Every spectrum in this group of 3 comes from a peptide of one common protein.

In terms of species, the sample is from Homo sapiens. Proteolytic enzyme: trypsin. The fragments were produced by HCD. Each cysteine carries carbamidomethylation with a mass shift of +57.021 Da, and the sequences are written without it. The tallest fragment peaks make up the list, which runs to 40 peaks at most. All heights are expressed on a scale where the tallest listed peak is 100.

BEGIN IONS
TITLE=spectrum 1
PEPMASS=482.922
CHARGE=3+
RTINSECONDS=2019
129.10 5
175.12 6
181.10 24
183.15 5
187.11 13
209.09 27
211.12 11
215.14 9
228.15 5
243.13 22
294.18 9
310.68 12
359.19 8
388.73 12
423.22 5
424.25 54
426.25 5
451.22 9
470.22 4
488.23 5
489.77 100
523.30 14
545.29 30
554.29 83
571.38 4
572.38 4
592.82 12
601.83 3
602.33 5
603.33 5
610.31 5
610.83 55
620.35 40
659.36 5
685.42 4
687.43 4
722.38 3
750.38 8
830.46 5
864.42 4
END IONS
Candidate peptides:
* EPLEMARPPGPPR (confidence 99%)
Peak identities: y(1) at 175.12, y(4) at 426.25, y(5) at 523.30, y(6) at 620.35, y(6) 2+ at 310.68, y(7) 2+ at 388.73, y(8) 2+ at 424.25, y(9) 2+ at 489.77, y(10) 2+ at 554.29, y(11) 2+ at 610.83, y(12) 2+ at 659.36, y(6)-NH3 at 603.33, y(8)-NH3 at 830.46, y(10)-H2O 2+ at 545.29, y(11)-H2O 2+ at 601.83, b(2)-H2O at 209.09, b(4)-H2O at 451.22, int. LE-CO at 215.14, int. AR at 228.15, int. LE at 243.13, int. MAR at 359.19, int. EMAR at 488.23, y(11)-H2O 2+ M+1 at 602.33

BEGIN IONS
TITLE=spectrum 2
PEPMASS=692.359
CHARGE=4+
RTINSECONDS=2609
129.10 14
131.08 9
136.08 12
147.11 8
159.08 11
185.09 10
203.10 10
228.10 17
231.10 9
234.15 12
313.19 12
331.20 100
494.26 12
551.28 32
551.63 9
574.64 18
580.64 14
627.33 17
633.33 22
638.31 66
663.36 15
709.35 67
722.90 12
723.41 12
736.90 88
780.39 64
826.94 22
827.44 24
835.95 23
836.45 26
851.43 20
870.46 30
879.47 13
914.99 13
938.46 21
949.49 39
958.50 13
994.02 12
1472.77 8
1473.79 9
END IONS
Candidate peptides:
* KKVDLFEASHLGFPTSASAAASGYPSK (confidence 99%)
Peak identities: y(1) at 147.11, y(2) at 234.15, y(3) at 331.20, y(4) at 494.26, y(5) at 551.28, y(6) at 638.31, y(7) at 709.35, y(8) at 780.39, y(9) at 851.43, y(10) at 938.46, b(2) 2+ at 129.10, b(12) 2+ at 663.36, b(13) 2+ at 736.90, b(15) 2+ at 835.95, b(16) 2+ at 879.47, b(17) 2+ at 914.99, b(18) 2+ at 958.50, b(19) 2+ at 994.02, y(3)-H2O at 313.19, b(15)-H2O 2+ at 826.94, b(15)-NH3 2+ at 827.44, b(16)-H2O 2+ at 870.46, b(18)-H2O 2+ at 949.49, int. AS-CO at 131.08, int. AS at 159.08, int. PS at 185.09, Y immonium at 136.08, b(15) 2+ M+1 at 836.45

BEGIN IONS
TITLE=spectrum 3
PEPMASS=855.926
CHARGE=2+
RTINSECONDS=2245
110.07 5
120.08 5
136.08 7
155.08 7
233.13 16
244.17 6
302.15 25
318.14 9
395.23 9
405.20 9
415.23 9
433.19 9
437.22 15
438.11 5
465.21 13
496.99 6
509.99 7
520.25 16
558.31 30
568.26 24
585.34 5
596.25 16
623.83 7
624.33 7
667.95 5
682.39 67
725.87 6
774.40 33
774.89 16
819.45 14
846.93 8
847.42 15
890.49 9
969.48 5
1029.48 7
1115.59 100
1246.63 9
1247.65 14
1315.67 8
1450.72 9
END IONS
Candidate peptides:
* YPGFMPQAHPGLGGGPK (confidence 99%)
Peak identities: y(2) at 244.17, y(5) at 415.23, y(7) at 585.34, y(8) at 682.39, y(9) at 819.45, y(10) at 890.49, y(12) at 1115.59, y(12) 2+ at 558.31, y(13) at 1246.63, y(13) 2+ at 623.83, y(15) at 1450.72, y(15) 2+ at 725.87, y(16) 2+ at 774.40, b(3) at 318.14, b(4) at 465.21, b(5) at 596.25, b(9) at 1029.48, a(2) at 233.13, a(4) at 437.22, a(5) at 568.26, prec-H2O 2+ at 846.93, prec-NH3 2+ at 847.42, int. PG at 155.08, int. PGF at 302.15, int. PGFM at 433.19, H immonium at 110.07, F immonium at 120.08, Y immonium at 136.08, y(13) 2+ M+1 at 624.33

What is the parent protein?
Transcription factor Gibbin (AHDC1, Q5TGY3).